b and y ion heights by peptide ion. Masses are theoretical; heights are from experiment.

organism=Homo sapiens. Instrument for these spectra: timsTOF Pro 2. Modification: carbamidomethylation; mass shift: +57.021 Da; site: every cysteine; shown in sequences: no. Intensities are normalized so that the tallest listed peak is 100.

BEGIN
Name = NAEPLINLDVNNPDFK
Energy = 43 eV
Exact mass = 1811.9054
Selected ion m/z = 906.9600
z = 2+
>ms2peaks
[294.181]=35 y2
[315.130]=22 b3
[409.208]=28 y3
[412.183]=28 b4
[506.261]=92 y4
[525.267]=30 b5
[620.304]=31 y5
[638.351]=66 b6
[734.347]=38 y6
[752.394]=22 b7
[833.415]=58 y7
[865.478]=31 b8
[948.442]=57 y8
[980.505]=16 b9
[1061.526]=60 y9
[1079.573]=21 b10
[1175.569]=100 y10
[1193.616]=8 b11
[1288.653]=12 y11
[1307.659]=26 b12
[1401.737]=3 y12
[1404.712]=5 b13
[1498.790]=37 y13
END

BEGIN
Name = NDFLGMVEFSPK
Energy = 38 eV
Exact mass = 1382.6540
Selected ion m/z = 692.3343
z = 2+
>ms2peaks
[331.198]=17 y3
[377.146]=47 b3
[478.266]=22 y4
[490.230]=13 b4
[547.251]=35 b5
[607.309]=26 y5
[706.377]=49 y6
[837.417]=18 y7
[894.439]=100 y8
[1007.523]=33 y9
[1154.591]=21 y10
END

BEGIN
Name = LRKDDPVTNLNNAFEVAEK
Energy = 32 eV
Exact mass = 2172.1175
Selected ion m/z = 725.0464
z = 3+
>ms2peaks
[270.192]=15 b2
[276.155]=33 y2
[314.674]=38 b5^2+
[347.193]=31 y3
[363.201]=31 b6^2+
[412.735]=31 b7^2+
[446.261]=28 y4
[463.259]=28 b8^2+
[511.251]=31 y9^2+
[513.314]=24 b4
[520.280]=58 b9^2+
[567.793]=46 y10^2+
[575.304]=30 y5
[576.822]=100 b10^2+
[624.815]=20 y11^2+
[628.341]=68 b5
[633.844]=93 b11^2+
[675.338]=18 y12^2+
[690.865]=32 b12^2+
[722.372]=40 y6
[725.394]=40 b6
[726.384]=47 b13^2+
[773.399]=49 y14^2+
[793.409]=23 y7
[799.918]=17 b14^2+
[824.462]=43 b7
[830.912]=23 y15^2+
[864.439]=32 b15^2+
[907.452]=36 y8
[913.973]=22 b16^2+
[925.510]=14 b8
[949.492]=12 b17^2+
[1014.013]=12 b18^2+
[1021.495]=56 y9
[1039.553]=31 b9
[1134.579]=24 y10
[1152.637]=15 b10
[1248.622]=18 y11
[1349.670]=18 y12
END

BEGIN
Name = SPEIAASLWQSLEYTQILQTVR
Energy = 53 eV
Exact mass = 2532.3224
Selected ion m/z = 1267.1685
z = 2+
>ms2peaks
[375.235]=54 y3
[616.378]=68 y5
[656.325]=64 b7
[729.462]=55 y6
[857.520]=100 y7
[955.488]=55 b9
[1083.547]=70 b10
[1450.790]=48 y12
[1578.849]=10 y13
END

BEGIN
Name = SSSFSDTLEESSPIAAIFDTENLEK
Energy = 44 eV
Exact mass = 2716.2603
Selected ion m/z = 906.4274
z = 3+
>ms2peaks
[409.172]=11 b4
[503.282]=82 y4
[611.231]=80 b6
[632.325]=48 y5
[712.278]=50 b7
[730.885]=100 y13^2+
[733.373]=78 y6
[825.362]=33 b8
[848.400]=68 y7
[954.405]=87 b9
[995.468]=87 y8
[1108.552]=80 y9
[1111.539]=73 y20^2+
[1170.480]=31 b11
[1179.589]=46 y10
[1250.626]=46 y11
[1257.512]=73 b12
[1363.710]=47 y12
END

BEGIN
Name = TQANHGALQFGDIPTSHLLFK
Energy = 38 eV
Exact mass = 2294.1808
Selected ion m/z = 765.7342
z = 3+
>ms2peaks
[294.181]=27 y2
[407.265]=52 y3
[423.248]=45 y7^2+
[461.230]=14 b9^2+
[471.774]=93 y8^2+
[520.349]=14 y4
[528.316]=54 y9^2+
[534.765]=25 b10^2+
[552.253]=34 b5
[563.275]=28 b11^2+
[609.274]=37 b6
[614.340]=55 y11^2+
[620.789]=100 b12^2+
[657.408]=22 y5
[677.331]=34 b13^2+
[680.311]=33 b7
[687.874]=35 y12^2+
[744.440]=41 y6
[776.381]=28 b15^2+
[793.395]=51 b8
[845.488]=19 y7
[888.427]=43 b17^2+
[921.454]=37 b9
[941.005]=23 y17^2+
[942.541]=93 y8
[944.969]=34 b18^2+
[1001.511]=31 b19^2+
[1033.545]=41 y19^2+
[1055.625]=8 y9
[1068.522]=20 b10
[1075.045]=47 b20^2+
[1125.544]=29 b11
[1170.652]=29 y10
[1227.673]=44 y11
[1240.571]=45 b12
[1353.655]=39 b13
[1374.742]=20 y12
END

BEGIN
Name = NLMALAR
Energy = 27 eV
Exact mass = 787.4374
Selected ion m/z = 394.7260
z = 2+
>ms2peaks
[228.134]=8 b2
[359.175]=13 b3
[359.240]=23 y3
[430.277]=21 y4
[543.296]=8 b5
[561.318]=100 y5
[674.402]=8 y6
END

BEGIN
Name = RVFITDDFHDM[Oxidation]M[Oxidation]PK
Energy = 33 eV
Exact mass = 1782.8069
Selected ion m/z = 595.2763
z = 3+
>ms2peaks
[395.665]=100 y6^2+
[403.245]=61 b3
[623.796]=91 b10^2+
[653.263]=43 y5
[697.314]=35 b11^2+
[770.832]=43 b12^2+
[847.431]=80 b7
[994.499]=66 b8
END

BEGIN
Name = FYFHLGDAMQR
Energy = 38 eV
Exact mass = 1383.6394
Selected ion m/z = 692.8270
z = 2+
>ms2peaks
[311.139]=22 b2
[434.218]=25 y3
[505.255]=24 y4
[595.266]=7 b4
[620.282]=32 y5
[677.304]=45 y6
[708.350]=42 b5
[765.372]=23 b6
[790.388]=100 y7
[880.399]=18 b7
[927.447]=33 y8
[951.436]=27 b8
[1074.515]=33 y9
[1082.476]=17 b9
END

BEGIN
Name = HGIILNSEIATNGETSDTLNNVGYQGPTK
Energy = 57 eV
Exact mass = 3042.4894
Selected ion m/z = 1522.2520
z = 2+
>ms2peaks
[345.213]=81 y3
[534.340]=100 b5
[648.383]=51 b6
[750.378]=94 y7
[849.446]=11 y8
[1048.579]=40 b10
[1406.691]=11 y13
END

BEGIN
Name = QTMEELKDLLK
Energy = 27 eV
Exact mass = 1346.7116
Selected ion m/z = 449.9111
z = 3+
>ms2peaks
[488.308]=34 y4
[494.290]=59 y8^2+
[544.768]=91 b9^2+
[559.810]=62 y9^2+
[610.334]=67 y10^2+
[616.403]=34 y5
[729.487]=33 y6
[732.323]=66 b6
[858.529]=100 y7
[975.445]=33 b8
[987.572]=62 y8
END

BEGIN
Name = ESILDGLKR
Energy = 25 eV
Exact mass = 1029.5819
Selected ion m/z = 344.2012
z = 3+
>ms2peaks
[237.163]=48 y4^2+
[294.677]=67 y5^2+
[303.214]=32 y2
[351.219]=39 y6^2+
[416.298]=34 y3
[473.319]=57 y4
[588.346]=100 y5
[701.430]=43 y6
END

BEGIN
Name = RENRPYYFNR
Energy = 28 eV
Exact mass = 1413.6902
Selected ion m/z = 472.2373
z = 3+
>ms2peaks
[278.651]=72 b4^2+
[286.151]=63 b2
[436.230]=42 y3
[490.241]=45 b7^2+
[508.259]=91 y7^2+
[563.775]=72 b8^2+
[565.281]=47 y8^2+
[599.294]=37 y4
[620.797]=100 b9^2+
[629.802]=76 y9^2+
[653.348]=23 b5
[762.357]=83 y5
[816.411]=34 b6
[859.410]=41 y6
END

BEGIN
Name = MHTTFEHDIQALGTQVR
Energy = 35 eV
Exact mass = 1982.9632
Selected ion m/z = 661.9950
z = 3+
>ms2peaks
[269.107]=59 b2
[274.187]=13 y2
[337.203]=12 y6^2+
[370.154]=9 b3
[402.246]=11 y3
[436.751]=7 y8^2+
[442.690]=10 b7^2+
[471.202]=8 b4
[500.203]=35 b8^2+
[503.294]=8 y4
[556.745]=17 b9^2+
[560.315]=100 y5
[618.270]=4 b5
[619.336]=14 y11^2+
[620.774]=36 b10^2+
[656.293]=17 b11^2+
[673.399]=43 y6
[683.857]=9 y12^2+
[712.835]=8 b12^2+
[741.346]=6 b13^2+
[744.436]=71 y7
[747.313]=15 b6
[757.392]=12 y13^2+
[807.915]=28 y14^2+
[855.899]=4 b15^2+
[858.439]=87 y15^2+
[872.495]=43 y8
[884.372]=2 b7
[905.433]=8 b16^2+
[926.969]=14 y16^2+
[985.579]=28 y9
[999.399]=14 b8
[1100.606]=4 y10
[1112.483]=5 b9
[1237.665]=6 y11
[1240.542]=6 b10
[1311.579]=9 b11
[1366.707]=6 y12
END